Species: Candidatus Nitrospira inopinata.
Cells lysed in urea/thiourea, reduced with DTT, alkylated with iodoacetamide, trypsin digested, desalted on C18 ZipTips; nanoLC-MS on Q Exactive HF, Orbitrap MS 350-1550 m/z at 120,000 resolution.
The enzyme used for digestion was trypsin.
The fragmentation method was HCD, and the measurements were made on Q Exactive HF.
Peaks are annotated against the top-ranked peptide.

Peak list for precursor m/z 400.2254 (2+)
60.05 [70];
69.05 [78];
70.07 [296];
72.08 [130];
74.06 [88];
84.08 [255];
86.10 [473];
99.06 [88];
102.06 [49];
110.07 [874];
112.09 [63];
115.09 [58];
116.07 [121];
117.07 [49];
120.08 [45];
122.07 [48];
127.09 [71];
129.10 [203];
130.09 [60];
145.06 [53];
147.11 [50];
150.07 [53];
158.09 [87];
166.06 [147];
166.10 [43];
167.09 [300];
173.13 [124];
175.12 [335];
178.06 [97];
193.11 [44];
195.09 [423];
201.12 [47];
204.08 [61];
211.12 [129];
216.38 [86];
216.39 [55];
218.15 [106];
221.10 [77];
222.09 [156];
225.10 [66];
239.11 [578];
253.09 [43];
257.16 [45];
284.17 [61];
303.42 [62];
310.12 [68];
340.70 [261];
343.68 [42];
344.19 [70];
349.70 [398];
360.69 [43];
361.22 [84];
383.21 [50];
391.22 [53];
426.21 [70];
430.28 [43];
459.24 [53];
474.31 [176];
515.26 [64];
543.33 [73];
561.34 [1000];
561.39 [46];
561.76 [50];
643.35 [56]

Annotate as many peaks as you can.
175.12 y1
361.22 y3
474.31 y4
561.34 y5
349.70 y6^2+
239.11 b2
158.09 y1-17
257.16 y2-17
344.19 y3-17
543.33 y5-18
340.70 y6-18^2+
221.10 b2-18
74.06 a1
211.12 a2
391.22 precursor-18^2+
173.13 internal-SL-28
201.12 internal-SL
225.10 internal-HS
60.05 imm(S)
72.08 imm(V)
86.10 imm(L/I)
110.07 imm(H)
112.09 imm(R-17)

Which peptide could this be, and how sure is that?
THSLSVR - high

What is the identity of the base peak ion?
For m/z 561.34, the assignment is y5: the last 5 residues (SLSVR), charge 1+.